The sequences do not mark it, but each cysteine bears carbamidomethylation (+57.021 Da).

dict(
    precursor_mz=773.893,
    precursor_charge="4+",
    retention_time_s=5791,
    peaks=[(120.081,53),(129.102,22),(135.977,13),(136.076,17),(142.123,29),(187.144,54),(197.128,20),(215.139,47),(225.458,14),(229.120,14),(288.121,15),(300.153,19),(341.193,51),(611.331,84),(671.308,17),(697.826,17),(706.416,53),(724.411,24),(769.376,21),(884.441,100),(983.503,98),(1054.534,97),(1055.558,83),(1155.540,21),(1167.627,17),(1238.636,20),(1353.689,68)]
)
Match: LTDVNQAHEFIDATAIDALAVCIGNVHGK - highly likely
Monoisotopic mass: 3091.5397 Da
Organism: Solanum lycopersicum
Fragment assignments: 341.193 y3 +HGK, 611.331 y6 +GNV, 724.411 y7 +I, 884.441 y8 +C, 983.503 y9 +V, 1054.534 y10 +A, 1167.627 y11 +L, 1353.689 y13 +DA, 215.139 b2 +LT, 1155.540 b10, 129.102 y1-H2O, 197.128 b2-H2O, 187.144 a2, 769.376 p-H2O++++, 229.120 internal ID, 288.121 internal DAT, 300.153 internal IDA, 120.081 imm. F

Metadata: Sampled organism(s): Solanum lycopersicum. Proteomes of tomato Micro-Tom wild type and gh3 mutant stamens are compared. Stamens from 10 mm buds were sampled under normal conditions and after 5 days of heat stress. The design tests genotype and heat effects. Conditions of this sample: strain: Micro-Tom; material: stamens from 10 mm floral buds. Peptides were generated by digestion with trypsin. Acquired on Q Exactive.